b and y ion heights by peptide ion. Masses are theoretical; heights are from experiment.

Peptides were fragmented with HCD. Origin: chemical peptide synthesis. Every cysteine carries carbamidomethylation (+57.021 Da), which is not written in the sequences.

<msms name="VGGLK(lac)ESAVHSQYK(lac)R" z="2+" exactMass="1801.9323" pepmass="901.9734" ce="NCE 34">
<ions>
<ion MZ="175.119" height="656" ion="y1"/>
<ion MZ="214.119" height="224" ion="b3"/>
<ion MZ="738.876" height="166" ion="y11++"/>
<ion MZ="753.389" height="592" ion="y5"/>
<ion MZ="890.448" height="999" ion="y6"/>
<ion MZ="989.516" height="471" ion="y7"/>
<ion MZ="1060.553" height="230" ion="y8"/>
<ion MZ="1147.585" height="707" ion="y9"/>
<ion MZ="1276.628" height="669" ion="y10"/>
<ion MZ="1476.744" height="297" ion="y11"/>
</ions>
</msms>

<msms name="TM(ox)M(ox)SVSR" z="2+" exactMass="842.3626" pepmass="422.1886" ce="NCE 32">
<ions>
<ion MZ="175.119" height="124" ion="y1"/>
<ion MZ="249.090" height="416" ion="b2"/>
<ion MZ="262.151" height="220" ion="y2"/>
<ion MZ="298.147" height="81" ion="y5++"/>
<ion MZ="361.219" height="109" ion="y3"/>
<ion MZ="371.665" height="407" ion="y6++"/>
<ion MZ="396.126" height="49" ion="b3"/>
<ion MZ="448.251" height="485" ion="y4"/>
<ion MZ="582.226" height="3" ion="b5"/>
<ion MZ="595.287" height="999" ion="y5"/>
<ion MZ="742.322" height="124" ion="y6"/>
</ions>
</msms>

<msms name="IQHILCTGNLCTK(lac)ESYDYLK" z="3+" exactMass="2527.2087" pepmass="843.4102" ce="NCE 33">
<ions>
<ion MZ="147.113" height="521" ion="y1"/>
<ion MZ="242.150" height="129" ion="b2"/>
<ion MZ="260.197" height="387" ion="y2"/>
<ion MZ="379.209" height="999" ion="b3"/>
<ion MZ="423.260" height="353" ion="y3"/>
<ion MZ="492.293" height="659" ion="b4"/>
<ion MZ="538.287" height="354" ion="y4"/>
<ion MZ="559.274" height="106" ion="y8++"/>
<ion MZ="605.377" height="555" ion="b5"/>
<ion MZ="701.350" height="217" ion="y5"/>
<ion MZ="788.383" height="867" ion="y6"/>
<ion MZ="914.440" height="64" ion="b15++"/>
<ion MZ="917.425" height="871" ion="y7"/>
<ion MZ="923.477" height="153" ion="b8"/>
<ion MZ="1117.541" height="582" ion="y8"/>
<ion MZ="1218.589" height="743" ion="y9"/>
</ions>
</msms>

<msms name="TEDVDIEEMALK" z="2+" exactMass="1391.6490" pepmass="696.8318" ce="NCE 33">
<ions>
<ion MZ="147.113" height="193" ion="y1"/>
<ion MZ="231.098" height="727" ion="b2"/>
<ion MZ="260.197" height="139" ion="y2"/>
<ion MZ="331.234" height="221" ion="y3"/>
<ion MZ="346.124" height="999" ion="b3"/>
<ion MZ="360.683" height="24" ion="y6++"/>
<ion MZ="445.193" height="68" ion="b4"/>
<ion MZ="462.274" height="245" ion="y4"/>
<ion MZ="560.220" height="59" ion="b5"/>
<ion MZ="591.317" height="177" ion="y5"/>
<ion MZ="720.360" height="628" ion="y6"/>
<ion MZ="802.346" height="30" ion="b7"/>
<ion MZ="833.444" height="298" ion="y7"/>
<ion MZ="948.471" height="777" ion="y8"/>
<ion MZ="1047.539" height="265" ion="y9"/>
<ion MZ="1162.566" height="718" ion="y10"/>
<ion MZ="1291.609" height="36" ion="y11"/>
</ions>
</msms>

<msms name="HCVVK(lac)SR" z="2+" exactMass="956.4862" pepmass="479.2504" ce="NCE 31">
<ions>
<ion MZ="175.119" height="470" ion="y1"/>
<ion MZ="262.151" height="58" ion="y2"/>
<ion MZ="348.679" height="127" ion="b5++"/>
<ion MZ="462.267" height="342" ion="y3"/>
<ion MZ="561.336" height="505" ion="y4"/>
<ion MZ="660.404" height="999" ion="y5"/>
</ions>
</msms>

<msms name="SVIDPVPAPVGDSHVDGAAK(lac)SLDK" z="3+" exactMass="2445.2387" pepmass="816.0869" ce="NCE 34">
<ions>
<ion MZ="147.113" height="83" ion="y1"/>
<ion MZ="187.108" height="547" ion="b2"/>
<ion MZ="262.140" height="97" ion="y2"/>
<ion MZ="300.192" height="60" ion="b3"/>
<ion MZ="375.224" height="71" ion="y3"/>
<ion MZ="415.219" height="109" ion="b4"/>
<ion MZ="462.256" height="146" ion="y4"/>
<ion MZ="512.271" height="63" ion="b5"/>
<ion MZ="606.815" height="23" ion="y11++"/>
<ion MZ="611.340" height="35" ion="b6"/>
<ion MZ="650.331" height="42" ion="y12++"/>
<ion MZ="662.372" height="61" ion="y5"/>
<ion MZ="707.844" height="14" ion="y13++"/>
<ion MZ="733.409" height="54" ion="y6"/>
<ion MZ="736.355" height="101" ion="y14++"/>
<ion MZ="785.889" height="31" ion="y15++"/>
<ion MZ="804.446" height="23" ion="y7"/>
<ion MZ="834.415" height="999" ion="y16++"/>
<ion MZ="861.468" height="183" ion="y8"/>
<ion MZ="869.934" height="156" ion="y17++"/>
<ion MZ="918.460" height="875" ion="y18++"/>
<ion MZ="967.995" height="56" ion="y19++"/>
<ion MZ="976.495" height="201" ion="y9"/>
<ion MZ="1016.521" height="66" ion="y20++"/>
<ion MZ="1074.034" height="12" ion="y21++"/>
<ion MZ="1075.563" height="135" ion="y10"/>
<ion MZ="1212.622" height="68" ion="y11"/>
<ion MZ="1299.654" height="126" ion="y12"/>
<ion MZ="1414.681" height="31" ion="y13"/>
<ion MZ="1471.702" height="124" ion="y14"/>
<ion MZ="1570.771" height="43" ion="y15"/>
<ion MZ="1667.823" height="110" ion="y16"/>
<ion MZ="1738.861" height="26" ion="y17"/>
<ion MZ="1835.913" height="57" ion="y18"/>
</ions>
</msms>

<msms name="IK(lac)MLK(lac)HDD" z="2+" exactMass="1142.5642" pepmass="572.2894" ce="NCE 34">
<ions>
<ion MZ="249.072" height="92" ion="y2"/>
<ion MZ="314.207" height="587" ion="b2"/>
<ion MZ="386.131" height="999" ion="y3"/>
<ion MZ="445.248" height="425" ion="b3"/>
<ion MZ="515.747" height="130" ion="y7++"/>
<ion MZ="586.247" height="442" ion="y4"/>
<ion MZ="699.331" height="320" ion="y5"/>
<ion MZ="830.371" height="712" ion="y6"/>
<ion MZ="1030.487" height="459" ion="y7"/>
</ions>
</msms>

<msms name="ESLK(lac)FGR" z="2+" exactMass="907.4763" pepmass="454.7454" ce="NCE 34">
<ions>
<ion MZ="175.119" height="398" ion="y1"/>
<ion MZ="217.082" height="57" ion="b2"/>
<ion MZ="232.140" height="319" ion="y2"/>
<ion MZ="290.166" height="70" ion="y4++"/>
<ion MZ="330.166" height="26" ion="b3"/>
<ion MZ="346.708" height="33" ion="y5++"/>
<ion MZ="367.690" height="20" ion="b6++"/>
<ion MZ="379.209" height="999" ion="y3"/>
<ion MZ="579.325" height="708" ion="y4"/>
<ion MZ="692.409" height="338" ion="y5"/>
<ion MZ="779.441" height="97" ion="y6"/>
</ions>
</msms>

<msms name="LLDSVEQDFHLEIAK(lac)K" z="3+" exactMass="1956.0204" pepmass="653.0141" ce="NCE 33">
<ions>
<ion MZ="147.113" height="612" ion="y1"/>
<ion MZ="227.175" height="853" ion="b2"/>
<ion MZ="342.202" height="326" ion="b3"/>
<ion MZ="347.229" height="999" ion="y2"/>
<ion MZ="418.266" height="796" ion="y3"/>
<ion MZ="429.234" height="133" ion="b4"/>
<ion MZ="455.771" height="150" ion="y7++"/>
<ion MZ="529.306" height="196" ion="y8++"/>
<ion MZ="531.350" height="436" ion="y4"/>
<ion MZ="586.819" height="197" ion="y9++"/>
<ion MZ="650.848" height="270" ion="y10++"/>
<ion MZ="660.393" height="533" ion="y5"/>
<ion MZ="715.370" height="635" ion="y11++"/>
<ion MZ="764.904" height="228" ion="y12++"/>
<ion MZ="773.477" height="602" ion="y6"/>
<ion MZ="808.420" height="499" ion="y13++"/>
<ion MZ="865.933" height="930" ion="y14++"/>
<ion MZ="910.536" height="678" ion="y7"/>
<ion MZ="922.475" height="218" ion="y15++"/>
<ion MZ="1057.604" height="488" ion="y8"/>
<ion MZ="1172.631" height="588" ion="y9"/>
<ion MZ="1184.558" height="43" ion="b10"/>
<ion MZ="1300.690" height="454" ion="y10"/>
<ion MZ="1426.685" height="48" ion="b12"/>
<ion MZ="1429.732" height="303" ion="y11"/>
</ions>
</msms>

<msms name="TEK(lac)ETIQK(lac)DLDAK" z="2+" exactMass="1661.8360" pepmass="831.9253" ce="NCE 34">
<ions>
<ion MZ="147.113" height="775" ion="y1"/>
<ion MZ="218.150" height="936" ion="y2"/>
<ion MZ="231.098" height="469" ion="b2"/>
<ion MZ="333.177" height="371" ion="y3"/>
<ion MZ="431.214" height="970" ion="b3"/>
<ion MZ="446.261" height="438" ion="y4"/>
<ion MZ="560.256" height="132" ion="b4"/>
<ion MZ="561.288" height="507" ion="y5"/>
<ion MZ="661.304" height="70" ion="b5"/>
<ion MZ="761.404" height="673" ion="y6"/>
<ion MZ="889.463" height="715" ion="y7"/>
<ion MZ="1002.547" height="565" ion="y8"/>
<ion MZ="1103.594" height="999" ion="y9"/>
<ion MZ="1217.590" height="208" ion="b9"/>
<ion MZ="1232.637" height="753" ion="y10"/>
<ion MZ="1432.753" height="288" ion="y11"/>
</ions>
</msms>

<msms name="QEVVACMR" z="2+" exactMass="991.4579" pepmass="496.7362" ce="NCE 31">
<ions>
<ion MZ="175.119" height="383" ion="y1"/>
<ion MZ="258.108" height="389" ion="b2"/>
<ion MZ="306.159" height="107" ion="y2"/>
<ion MZ="318.651" height="36" ion="y5++"/>
<ion MZ="357.177" height="98" ion="b3"/>
<ion MZ="368.186" height="91" ion="y6++"/>
<ion MZ="456.245" height="21" ion="b4"/>
<ion MZ="466.190" height="349" ion="y3"/>
<ion MZ="527.282" height="5" ion="b5"/>
<ion MZ="537.227" height="999" ion="y4"/>
<ion MZ="636.296" height="879" ion="y5"/>
<ion MZ="735.364" height="800" ion="y6"/>
<ion MZ="864.407" height="90" ion="y7"/>
</ions>
</msms>